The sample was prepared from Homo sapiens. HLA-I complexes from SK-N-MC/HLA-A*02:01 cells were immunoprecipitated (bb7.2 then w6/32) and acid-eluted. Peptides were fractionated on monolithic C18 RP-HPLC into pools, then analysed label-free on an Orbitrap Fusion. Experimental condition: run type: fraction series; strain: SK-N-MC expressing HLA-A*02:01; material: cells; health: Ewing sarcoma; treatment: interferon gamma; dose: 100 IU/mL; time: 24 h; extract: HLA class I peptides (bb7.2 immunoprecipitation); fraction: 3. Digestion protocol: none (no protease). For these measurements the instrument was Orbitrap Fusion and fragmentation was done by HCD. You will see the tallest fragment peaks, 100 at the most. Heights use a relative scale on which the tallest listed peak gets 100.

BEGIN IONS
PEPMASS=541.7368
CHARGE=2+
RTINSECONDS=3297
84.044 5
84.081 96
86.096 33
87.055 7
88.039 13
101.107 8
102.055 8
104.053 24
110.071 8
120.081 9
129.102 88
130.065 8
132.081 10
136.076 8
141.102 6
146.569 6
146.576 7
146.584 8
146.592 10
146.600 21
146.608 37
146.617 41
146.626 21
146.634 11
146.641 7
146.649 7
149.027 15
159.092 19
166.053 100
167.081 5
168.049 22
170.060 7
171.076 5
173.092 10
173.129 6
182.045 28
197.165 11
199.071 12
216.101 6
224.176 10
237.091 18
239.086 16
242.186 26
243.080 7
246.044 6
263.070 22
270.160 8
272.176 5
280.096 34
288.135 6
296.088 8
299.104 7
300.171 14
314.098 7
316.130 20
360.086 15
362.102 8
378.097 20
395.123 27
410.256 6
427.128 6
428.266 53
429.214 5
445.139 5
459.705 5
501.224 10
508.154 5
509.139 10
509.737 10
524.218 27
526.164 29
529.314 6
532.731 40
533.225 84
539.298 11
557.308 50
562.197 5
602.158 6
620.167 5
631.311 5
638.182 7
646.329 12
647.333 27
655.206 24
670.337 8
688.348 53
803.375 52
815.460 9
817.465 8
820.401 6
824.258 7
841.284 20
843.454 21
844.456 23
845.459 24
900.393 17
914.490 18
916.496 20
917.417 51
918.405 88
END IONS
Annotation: 166.05 y1 +M(ox), 280.10 y2 +N, 395.12 y3 +D, 526.16 y4 +M, 655.21 y5 +E, 841.28 y6 +W, 242.19 b2 +KL, 428.27 b3 +W, 557.31 b4 +E, 688.35 b5 +M, 803.38 b6 +D, 917.42 b7 +N, 263.07 y2-NH3, 378.10 y3-NH3, 508.15 y4-H2O, 509.14 y4-NH3, 638.18 y5-NH3, 824.26 y6-NH3, 224.18 b2-H2O, 410.26 b3-H2O, 539.30 b4-H2O, 670.34 b5-H2O, 900.39 b7-NH3, 101.11 a1, 529.31 a4, 509.74 prec-CH4SO^2+, 532.73 prec-H2O^2+, 533.23 prec-NH3^2+, 272.18 LW-CO internal, 288.14 WE-CO internal, 300.17 LW internal, 316.13 WE internal, 429.21 LWE internal, 562.20 WEMD internal, 84.04 immonium E-H2O, 84.08 immonium K-NH3, 86.10 immonium L/I, 87.06 immonium N, 88.04 immonium D, 102.06 immonium E, 104.05 immonium M, 159.09 immonium W
Proposed peptide: KLWEMDNM(ox) (confident)
Mods: oxidation on M8; Elemental formula: C46H71N11O15S2; Monoisotopic mass: 1081.4573 Da; Precursor mass error: +1.7 ppm; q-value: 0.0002; Neutral mass: 1081.459 Da; Order not shown by the fragments: K1-L2